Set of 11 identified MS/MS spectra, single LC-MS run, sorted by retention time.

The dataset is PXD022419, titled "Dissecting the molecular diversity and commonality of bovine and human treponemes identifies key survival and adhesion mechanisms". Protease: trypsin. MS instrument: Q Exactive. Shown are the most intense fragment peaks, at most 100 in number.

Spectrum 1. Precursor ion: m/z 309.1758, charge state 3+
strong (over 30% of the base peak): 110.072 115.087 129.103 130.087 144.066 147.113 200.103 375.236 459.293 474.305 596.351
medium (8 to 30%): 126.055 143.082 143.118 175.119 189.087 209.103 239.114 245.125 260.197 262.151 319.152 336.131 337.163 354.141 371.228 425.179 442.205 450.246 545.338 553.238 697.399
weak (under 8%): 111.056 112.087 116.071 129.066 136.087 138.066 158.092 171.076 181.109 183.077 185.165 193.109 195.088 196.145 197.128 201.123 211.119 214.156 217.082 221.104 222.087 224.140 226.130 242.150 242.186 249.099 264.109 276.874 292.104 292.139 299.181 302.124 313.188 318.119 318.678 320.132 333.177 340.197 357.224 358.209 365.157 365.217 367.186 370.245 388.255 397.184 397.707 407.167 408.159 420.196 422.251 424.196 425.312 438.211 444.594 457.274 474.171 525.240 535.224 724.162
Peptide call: IDTHAQIK [very high, 99%]
Molecular formula: C40H68N12O13
Intensity explained: 50%
Neutral mass: 924.506 Da
Assigned peaks: 110.072 imm(H), 596.351 y5, 129.103 y1-H2O, 130.087 y1-NH3, 459.293 y4, 147.113 y1, 354.141 int(DTH), 425.179 int(DTHA), 337.163 int(HAQ), 260.197 y2, 336.131 int(DTH-H2O), 371.228 y3-NH3, 450.246 int(HAQI), 697.399 y6, 438.211 int(THAQ), 201.123 a2, 370.245 y3-H2O, 340.197 y6-H2O 2+, 388.255 y3, 242.186 y2-H2O, 313.188 int(AQI), 397.707 y7-H2O 2+

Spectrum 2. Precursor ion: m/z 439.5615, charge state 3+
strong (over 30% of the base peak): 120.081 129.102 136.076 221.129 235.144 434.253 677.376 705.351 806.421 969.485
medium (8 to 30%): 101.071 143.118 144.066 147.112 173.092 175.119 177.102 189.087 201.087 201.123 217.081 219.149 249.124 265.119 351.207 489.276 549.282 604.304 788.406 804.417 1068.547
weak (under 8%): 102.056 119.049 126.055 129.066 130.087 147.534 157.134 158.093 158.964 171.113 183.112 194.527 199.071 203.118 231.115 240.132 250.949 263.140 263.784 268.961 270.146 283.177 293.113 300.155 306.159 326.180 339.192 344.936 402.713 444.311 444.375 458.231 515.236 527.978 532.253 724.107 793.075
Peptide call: TFVYEKDKMR [very high, 99%]
Molecular formula: C59H93N15O17S
Intensity explained: 61%
Neutral mass: 1315.663 Da
Assigned peaks: 221.129 a2, 136.076 imm(Y), 120.081 imm(F), 969.485 y7, 806.421 y6, 434.253 y3, 677.376 y5, 235.144 int(VY-CO), 175.119 y1, 549.282 y4, 265.119 int(YE-CO), 249.124 b2, 1068.547 y8, 788.406 y6-H2O, 339.192 y5 2+, 158.093 y1-NH3, 293.113 int(YE), 532.253 y4-NH3, 263.140 int(VY), 102.056 imm(E), 306.159 y2, 231.115 b2-H2O

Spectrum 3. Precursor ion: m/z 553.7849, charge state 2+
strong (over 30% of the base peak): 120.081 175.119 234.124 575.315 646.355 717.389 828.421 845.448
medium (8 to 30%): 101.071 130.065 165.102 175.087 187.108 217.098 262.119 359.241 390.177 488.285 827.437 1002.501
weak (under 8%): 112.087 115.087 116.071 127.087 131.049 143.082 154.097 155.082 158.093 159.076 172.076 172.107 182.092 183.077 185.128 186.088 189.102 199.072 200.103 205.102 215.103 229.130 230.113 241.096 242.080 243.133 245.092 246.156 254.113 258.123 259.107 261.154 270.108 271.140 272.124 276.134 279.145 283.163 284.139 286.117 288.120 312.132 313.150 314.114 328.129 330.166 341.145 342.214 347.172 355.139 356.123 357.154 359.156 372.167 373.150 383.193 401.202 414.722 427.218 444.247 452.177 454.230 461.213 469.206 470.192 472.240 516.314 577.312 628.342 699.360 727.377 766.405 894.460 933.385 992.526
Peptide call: NFQAASELAR [very high, 99%]
Molecular formula: C47H75N15O16
Intensity explained: 74%
Neutral mass: 1105.555 Da
Assigned peaks: 717.389 y7, 120.081 imm(F), 234.124 a2, 845.448 y8, 646.355 y6, 575.315 y5, 828.421 y8-NH3, 175.119 y1, 101.071 imm(Q), 827.437 y8-H2O, 390.177 b3, 359.241 y3, 262.119 b2, 488.285 y4, 229.130 y2-NH3, 246.156 y2, 245.092 b2-NH3, 342.214 y3-NH3, 276.134 int(FQ), 158.093 y1-NH3, 373.150 b3-NH3, 200.103 int(QA), 172.107 int(QA-CO), 372.167 b3-H2O, 270.108 int(ASE-H2O), 288.120 int(ASE), 330.166 int(SEL), 359.156 int(AASE), 401.202 int(ASEL), 112.087 imm(R-NH3), 271.140 int(QAA), 115.087 int(AA-CO), 159.076 int(AS), 185.128 int(LA), 461.213 b4, 992.526 y9, 628.342 y6-H2O, 143.082 int(AA), 243.133 int(EL), 347.172 int(FQA), 230.113 int(AAS)

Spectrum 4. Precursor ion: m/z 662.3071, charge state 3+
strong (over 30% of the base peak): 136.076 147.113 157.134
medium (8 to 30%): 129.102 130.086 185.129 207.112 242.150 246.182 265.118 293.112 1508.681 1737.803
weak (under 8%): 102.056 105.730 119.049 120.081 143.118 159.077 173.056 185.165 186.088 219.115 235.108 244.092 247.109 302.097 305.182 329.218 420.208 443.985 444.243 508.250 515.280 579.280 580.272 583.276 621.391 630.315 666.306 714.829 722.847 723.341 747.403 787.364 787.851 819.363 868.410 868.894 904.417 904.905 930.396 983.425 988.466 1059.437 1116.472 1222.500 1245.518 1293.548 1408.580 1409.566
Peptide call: LAYENGERPFNDADM(+15.99)VK [high, 90%]
Molecular formula: C85H129N23O30S
Intensity explained: 73%
Neutral mass: 1983.899 Da
Assigned peaks: 136.076 imm(Y), 157.134 a2, 147.113 y1, 129.102 y1-H2O, 130.086 y1-NH3, 185.129 b2, 265.118 int(YE-CO), 246.182 y2, 207.112 int(AY-CO), 293.112 int(YE), 1508.681 y13, 235.108 int(AY), 120.081 imm(F), 787.364 y14-CH4SO 2+, 329.218 y3-CH4SO, 515.280 y5-CH4SO, 579.280 y5, 102.056 imm(E), 787.851 b14-H2O 2+, 302.097 int(DAD), 819.363 y14 2+, 244.092 int(EN), 444.243 y4-CH4SO, 630.315 y6-CH4SO, 508.250 y4
Likely interfering peptide: GAIVDGEVYDSAK, charge 2, m/z 662.33; its peaks: 242.150 b3, 305.182 y3, 420.208 y4, 583.276 y5, 868.410 y8

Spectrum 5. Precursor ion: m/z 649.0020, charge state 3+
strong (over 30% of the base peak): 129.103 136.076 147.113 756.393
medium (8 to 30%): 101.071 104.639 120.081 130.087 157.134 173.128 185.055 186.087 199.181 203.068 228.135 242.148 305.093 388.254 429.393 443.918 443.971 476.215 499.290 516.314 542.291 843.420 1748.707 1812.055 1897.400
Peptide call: KLNADVDSVDDGSLQQLK [high, 90%]
Molecular formula: C81H137N23O32
Intensity explained: 47%
Neutral mass: 1943.984 Da
Assigned peaks: 129.103 y1-H2O, 147.113 y1, 756.393 b7, 130.087 y1-NH3, 499.290 y4-NH3, 843.420 b8, 516.314 y4, 101.071 imm(Q), 542.291 b5, 388.254 y3

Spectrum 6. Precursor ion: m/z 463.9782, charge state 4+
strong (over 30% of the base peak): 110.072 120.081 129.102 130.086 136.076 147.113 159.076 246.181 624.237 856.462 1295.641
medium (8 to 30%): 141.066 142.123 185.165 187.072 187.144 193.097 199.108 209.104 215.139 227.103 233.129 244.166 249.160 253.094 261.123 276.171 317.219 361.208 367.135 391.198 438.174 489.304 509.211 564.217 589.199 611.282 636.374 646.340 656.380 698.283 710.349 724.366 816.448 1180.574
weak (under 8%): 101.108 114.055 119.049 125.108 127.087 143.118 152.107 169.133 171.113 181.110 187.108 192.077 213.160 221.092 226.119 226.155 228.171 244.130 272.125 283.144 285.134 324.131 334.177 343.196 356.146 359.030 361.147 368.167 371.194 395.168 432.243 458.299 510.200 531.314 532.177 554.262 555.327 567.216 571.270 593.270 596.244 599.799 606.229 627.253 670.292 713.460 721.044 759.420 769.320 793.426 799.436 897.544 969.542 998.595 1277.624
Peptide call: DAAHDGGPYIGYFKDVK [very high, 99%]
Molecular formula: C85H121N21O26
Intensity explained: 61%
Neutral mass: 1851.884 Da
Assigned peaks: 136.076 imm(Y), 129.102 y1-H2O, 110.072 imm(H), 147.113 y1, 120.081 imm(F), 624.237 b7, 246.181 y2, 159.076 a2, 856.462 y7, 130.086 y1-NH3, 276.171 int(FK), 391.198 int(FKD), 636.374 y5, 193.097 int(GY-CO), 233.129 int(PY-CO), 209.104 int(AH), 489.304 y4, 253.094 int(HD), 361.208 y3, 261.123 int(PY), 367.135 int(HDGG), 187.072 b2, 244.130 int(KD), 181.110 y3 2+, 171.113 int(IG), 969.542 y8, 343.196 y3-H2O, 606.229 b7-H2O, 510.200 b5, 554.262 int(YFKD), 143.118 int(IG-CO), 228.171 y2-H2O, 221.092 int(GY), 334.177 int(YIG), 799.436 y6, 324.131 int(AHD), 567.216 b6, 596.244 a7, 361.147 b8 2+, 101.108 imm(K), 395.168 b4

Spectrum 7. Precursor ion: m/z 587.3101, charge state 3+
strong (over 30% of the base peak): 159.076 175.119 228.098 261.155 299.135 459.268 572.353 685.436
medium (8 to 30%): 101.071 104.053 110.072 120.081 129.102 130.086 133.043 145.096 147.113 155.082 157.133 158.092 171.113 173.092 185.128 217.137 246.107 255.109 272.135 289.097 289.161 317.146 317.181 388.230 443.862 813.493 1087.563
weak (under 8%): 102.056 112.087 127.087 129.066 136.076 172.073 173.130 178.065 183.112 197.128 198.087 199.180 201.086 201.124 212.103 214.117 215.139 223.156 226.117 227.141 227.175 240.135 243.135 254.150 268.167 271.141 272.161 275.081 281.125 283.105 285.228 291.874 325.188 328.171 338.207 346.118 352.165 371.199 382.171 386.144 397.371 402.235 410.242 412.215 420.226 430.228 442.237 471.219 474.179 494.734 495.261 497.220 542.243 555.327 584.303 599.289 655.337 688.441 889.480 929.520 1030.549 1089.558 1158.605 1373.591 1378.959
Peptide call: SASAIATAGGC(+57.02)QLLAVNR [very high, 99%]
Molecular formula: C72H126N24O25S
Intensity explained: 68%
Neutral mass: 1758.908 Da
Assigned peaks: 572.353 y5, 459.268 y4, 228.098 b3-H2O, 685.436 y6, 299.135 b4-H2O, 159.076 b2, 175.119 y1, 388.230 y3, 133.043 imm(C(cam)), 101.071 imm(Q), 272.135 y2-NH3, 1087.563 y10, 813.493 y7, 317.146 b4, 289.161 y2, 173.092 int(AT), 185.128 int(AI), 157.133 int(AI-CO), 289.097 int(C(+57.02)Q), 155.082 int(AT-H2O), 145.096 int(AT-CO), 246.107 b3, 171.113 int(AV), 158.092 y1-NH3, 1158.605 y11, 275.081 int(GGC(+57.02)), 129.066 int(AG), 254.150 int(SAI-H2O), 1030.549 y9, 272.161 int(SAI), 555.327 y5-NH3, 199.180 int(LL-CO), 442.237 y4-NH3, 412.215 b5-H2O, 112.087 imm(R-NH3), 402.235 a5, 655.337 b8-H2O, 584.303 b7-H2O, 430.228 b5, 214.117 int(VN), 227.175 int(LL), 371.199 y3-NH3, 346.118 int(GC(+57.02)Q)

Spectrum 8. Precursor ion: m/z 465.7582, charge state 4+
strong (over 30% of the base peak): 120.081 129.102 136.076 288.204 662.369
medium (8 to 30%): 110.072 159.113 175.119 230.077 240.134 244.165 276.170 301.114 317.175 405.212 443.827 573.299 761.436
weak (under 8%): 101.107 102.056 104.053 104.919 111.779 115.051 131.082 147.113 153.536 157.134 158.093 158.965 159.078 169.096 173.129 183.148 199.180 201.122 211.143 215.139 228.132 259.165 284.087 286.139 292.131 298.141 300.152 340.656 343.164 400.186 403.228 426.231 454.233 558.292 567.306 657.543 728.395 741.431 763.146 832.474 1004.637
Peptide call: FKEPAIINDAVMKDIR [very high, 99%]
Molecular formula: C83H138N22O24S
Intensity explained: 52%
Neutral mass: 1859.004 Da
Assigned peaks: 288.204 y2, 120.081 imm(F), 662.369 y5, 175.119 y1, 230.077 int(ND), 301.114 int(NDA), 405.212 b3, 573.299 b5, 276.170 b2, 761.436 y6, 832.474 y7, 104.053 imm(M), 728.395 y13 2+, 400.186 int(NDAV), 228.132 int(IN), 403.228 y3, 158.093 y1-NH3, 343.164 int(IND), 169.096 int(PA), 286.139 int(DAV), 102.056 imm(E), 298.141 int(EPA), 101.107 imm(K)

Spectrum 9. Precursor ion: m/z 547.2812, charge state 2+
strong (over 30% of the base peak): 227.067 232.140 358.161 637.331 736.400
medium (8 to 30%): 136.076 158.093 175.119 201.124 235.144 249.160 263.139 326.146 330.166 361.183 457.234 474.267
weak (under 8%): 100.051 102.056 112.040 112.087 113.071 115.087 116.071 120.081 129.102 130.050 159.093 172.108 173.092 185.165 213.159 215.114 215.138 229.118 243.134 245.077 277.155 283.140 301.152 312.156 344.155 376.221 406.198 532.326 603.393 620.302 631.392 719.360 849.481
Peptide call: (+42.01)-SDIVYIEGR [very high, 99%]
Molecular formula: C48H76N12O17
Intensity explained: 89%
Neutral mass: 1092.548 Da
Assigned peaks: 637.331 y5, 736.400 y6, 232.140 y2, 227.067 b2-H2O, 358.161 b3, 330.166 a3, 474.267 y4, 201.124 int(DI-CO), 175.119 y1, 136.076 imm(Y), 249.160 int(YI-CO), 361.183 y3, 158.093 y1-NH3, 263.139 int(VY), 235.144 int(VY-CO), 457.234 b4, 215.114 y2-NH3, 344.155 y3-NH3, 277.155 int(YI), 245.077 b2, 849.481 y7, 112.087 imm(R-NH3), 376.221 int(IVY), 229.118 int(DI), 185.165 int(IV-CO), 243.134 int(IE), 406.198 int(YIE), 215.138 int(IE-CO), 213.159 int(IV), 130.050 b1, 102.056 a1

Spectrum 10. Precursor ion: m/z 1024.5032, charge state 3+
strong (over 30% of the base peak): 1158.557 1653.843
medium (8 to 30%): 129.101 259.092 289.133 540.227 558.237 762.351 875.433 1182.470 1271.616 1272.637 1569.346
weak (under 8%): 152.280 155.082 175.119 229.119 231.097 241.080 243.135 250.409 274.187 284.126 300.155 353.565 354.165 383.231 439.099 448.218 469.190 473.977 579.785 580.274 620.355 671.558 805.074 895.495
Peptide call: EELDAIGC(+57.02)LEC(+57.02)KPSVVIPGELWQESGR [high, 90%]
Molecular formula: C132H211N35O45S2
Intensity explained: 74%
Neutral mass: 3070.488 Da
Assigned peaks: 1158.557 y10, 1653.843 y15, 289.133 int(C(+57.02)K), 875.433 y7, 259.092 b2, 762.351 y6, 558.237 b5, 1271.616 y11, 540.227 b5-H2O, 300.155 int(LDA), 231.097 a2, 469.190 b4-H2O, 243.135 int(EL), 579.785 y10 2+, 284.126 int(PGE), 175.119 y1, 155.082 int(PG), 448.218 y4, 383.231 int(PSVV), 354.165 b3-H2O, 229.119 int(LD), 241.080 b2-H2O

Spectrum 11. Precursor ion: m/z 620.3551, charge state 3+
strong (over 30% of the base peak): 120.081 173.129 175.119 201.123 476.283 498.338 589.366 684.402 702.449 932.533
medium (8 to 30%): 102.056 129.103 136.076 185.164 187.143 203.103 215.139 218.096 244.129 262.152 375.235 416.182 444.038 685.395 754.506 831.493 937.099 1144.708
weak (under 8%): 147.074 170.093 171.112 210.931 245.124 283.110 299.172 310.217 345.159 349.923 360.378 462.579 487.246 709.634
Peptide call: SLVGDSGVLVTEIITISR [very high, 99%]
Molecular formula: C81H143N21O28
Intensity explained: 62%
Neutral mass: 1858.043 Da
Assigned peaks: 173.129 a2, 589.366 y5, 201.123 b2, 702.449 y6, 476.283 y4, 932.533 y8, 175.119 y1, 831.493 y7, 102.056 imm(E), 187.143 int(IT-CO), 215.139 int(IT), 375.235 y3, 262.152 y2, 244.129 int(SGV), 245.124 y2-NH3